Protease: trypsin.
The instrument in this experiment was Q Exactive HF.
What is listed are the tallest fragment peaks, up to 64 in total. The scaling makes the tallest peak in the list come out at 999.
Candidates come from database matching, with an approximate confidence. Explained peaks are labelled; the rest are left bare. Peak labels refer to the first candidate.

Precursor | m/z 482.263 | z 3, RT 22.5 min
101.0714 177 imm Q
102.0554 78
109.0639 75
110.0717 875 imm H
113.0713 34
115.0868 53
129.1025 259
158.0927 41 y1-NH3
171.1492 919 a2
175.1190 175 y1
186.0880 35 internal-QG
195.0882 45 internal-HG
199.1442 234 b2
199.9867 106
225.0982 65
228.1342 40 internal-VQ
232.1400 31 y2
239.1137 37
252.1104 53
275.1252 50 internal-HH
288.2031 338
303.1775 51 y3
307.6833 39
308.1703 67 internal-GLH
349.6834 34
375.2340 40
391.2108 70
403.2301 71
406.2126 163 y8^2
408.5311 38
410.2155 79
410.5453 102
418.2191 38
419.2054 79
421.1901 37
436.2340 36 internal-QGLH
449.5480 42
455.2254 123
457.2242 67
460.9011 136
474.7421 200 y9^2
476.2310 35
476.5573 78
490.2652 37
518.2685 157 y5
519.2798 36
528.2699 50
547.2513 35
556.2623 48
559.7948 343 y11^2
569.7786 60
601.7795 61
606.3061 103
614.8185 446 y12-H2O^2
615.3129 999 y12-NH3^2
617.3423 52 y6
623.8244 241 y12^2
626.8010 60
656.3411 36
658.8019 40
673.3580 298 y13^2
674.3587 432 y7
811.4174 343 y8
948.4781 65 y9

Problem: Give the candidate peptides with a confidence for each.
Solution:
1. VVQGLHHGVSQAGR (0.99)

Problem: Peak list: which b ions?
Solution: b2.

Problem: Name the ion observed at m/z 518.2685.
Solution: m/z 518.2685 corresponds to y5, i.e. the last 5 residues (SQAGR), charge 1+.